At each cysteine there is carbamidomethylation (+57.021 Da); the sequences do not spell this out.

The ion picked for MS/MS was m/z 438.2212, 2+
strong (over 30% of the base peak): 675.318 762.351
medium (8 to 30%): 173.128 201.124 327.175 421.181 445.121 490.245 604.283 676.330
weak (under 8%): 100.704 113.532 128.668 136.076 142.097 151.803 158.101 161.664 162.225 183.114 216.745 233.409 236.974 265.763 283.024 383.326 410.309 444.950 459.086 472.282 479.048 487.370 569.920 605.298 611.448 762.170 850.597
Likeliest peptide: ISAGGYGDK[Label:13C(6)15N(2)] (confident)
Formula: C31[13C]6H58N8[15N]2O14
Precursor mass error: +0.3 ppm
Backbone bonds with an ion: 5 of 8
Source protein: Transcriptional regulatory protein RcsB (rcsB, P69409)
Protein positions: 141-149
Species: Escherichia coli
Neutral mass: 874.428 Da
Explained peaks:
* 327.175 = y3
* 490.245 = y4
* 604.283 = y6
* 675.318 = y7
* 762.351 = y8
* 201.124 = b2
* 183.114 = b2-H2O
* 173.128 = a2
* 136.076 = imm(Y)
* 676.330 = y7 13C

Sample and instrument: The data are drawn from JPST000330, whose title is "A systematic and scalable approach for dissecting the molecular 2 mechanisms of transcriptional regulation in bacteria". The sample originates from Escherichia coli. Digested with trypsin. Instrument and fragmentation method: LTQ Orbitrap Elite, HCD.